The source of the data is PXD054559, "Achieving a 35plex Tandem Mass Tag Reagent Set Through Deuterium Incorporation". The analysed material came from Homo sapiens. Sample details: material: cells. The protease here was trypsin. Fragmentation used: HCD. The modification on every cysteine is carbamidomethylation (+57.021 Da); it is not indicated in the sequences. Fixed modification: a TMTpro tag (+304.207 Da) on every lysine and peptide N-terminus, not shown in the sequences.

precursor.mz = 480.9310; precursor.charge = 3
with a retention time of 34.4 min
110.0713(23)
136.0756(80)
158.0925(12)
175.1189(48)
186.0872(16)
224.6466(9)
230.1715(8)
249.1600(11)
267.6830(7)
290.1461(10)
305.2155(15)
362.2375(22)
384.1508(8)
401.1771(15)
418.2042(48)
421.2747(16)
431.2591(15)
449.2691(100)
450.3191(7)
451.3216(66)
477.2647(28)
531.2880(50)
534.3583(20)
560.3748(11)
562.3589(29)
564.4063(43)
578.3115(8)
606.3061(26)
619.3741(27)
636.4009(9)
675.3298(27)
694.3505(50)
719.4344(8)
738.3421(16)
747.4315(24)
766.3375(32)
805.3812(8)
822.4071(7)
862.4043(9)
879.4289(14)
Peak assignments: [(175.12, "y1"), (290.15, "y2"), (418.20, "y3"), (531.29, "y4"), (694.35, "y5"), (822.41, "y6"), (879.43, "y7"), (362.24, "b1"), (449.27, "b2"), (619.37, "b4"), (747.43, "b5"), (158.09, "y1-NH3"), (401.18, "y3-NH3"), (805.38, "y6-NH3"), (862.40, "y7-NH3"), (431.26, "b2-H2O"), (421.27, "a2"), (534.36, "a3"), (719.43, "a5"), (186.09, "int GQ"), (136.08, "imm. Y"), (305.22, "whole tag")]
Interpretation: GSIGQYIQDR [0.99]
Modifications: only the fixed ones
Elemental formula: C56[13C]7H102N16[15N]2O20
Calculated mass: 1439.7693 Da
Explained intensity: 63%
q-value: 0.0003
Protein match: Ubiquitin carboxyl-terminal hydrolase CYLD (CYLD, Q9NQC7)
Position in protein: 44-53
Organism: Homo sapiens